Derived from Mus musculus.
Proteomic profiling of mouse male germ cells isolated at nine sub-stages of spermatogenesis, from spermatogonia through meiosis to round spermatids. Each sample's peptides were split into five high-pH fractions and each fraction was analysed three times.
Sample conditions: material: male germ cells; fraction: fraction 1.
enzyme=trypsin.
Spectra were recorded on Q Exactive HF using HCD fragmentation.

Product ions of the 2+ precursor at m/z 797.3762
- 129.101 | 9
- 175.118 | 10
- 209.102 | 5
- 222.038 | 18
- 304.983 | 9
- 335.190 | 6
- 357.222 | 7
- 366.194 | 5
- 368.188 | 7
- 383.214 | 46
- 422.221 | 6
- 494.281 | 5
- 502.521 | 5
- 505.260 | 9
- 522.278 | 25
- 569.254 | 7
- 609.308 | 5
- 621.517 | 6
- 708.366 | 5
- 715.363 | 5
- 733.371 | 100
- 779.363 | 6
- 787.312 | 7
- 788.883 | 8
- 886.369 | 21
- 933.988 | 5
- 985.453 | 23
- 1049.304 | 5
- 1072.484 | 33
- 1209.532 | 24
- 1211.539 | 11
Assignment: KANAHSVVEC(+57.02)DHAR - 0.99
Modified residues: carbamidomethylation on C10
Elemental formula: C64H104N24O22S
Calculated monoisotopic mass: 1592.7478 Da
Backbone bonds with an ion: 7 of 13
Organism: Mus musculus
Observed mass: 1592.738 Da
Residues whose order the peaks leave open: K1-A4, E9-D11, H12-A13
Fragment matches: {"175.118": "y1", "383.214": "y3", "787.312": "y6", "886.369": "y7", "985.453": "y8", "1072.484": "y9", "1209.532": "y10", "522.278": "b5", "609.308": "b6", "708.366": "b7", "1211.539": "b11", "366.194": "y3-NH3", "368.188": "b4-NH3", "505.260": "b5-NH3", "494.281": "a5", "209.102": "int(AH)"}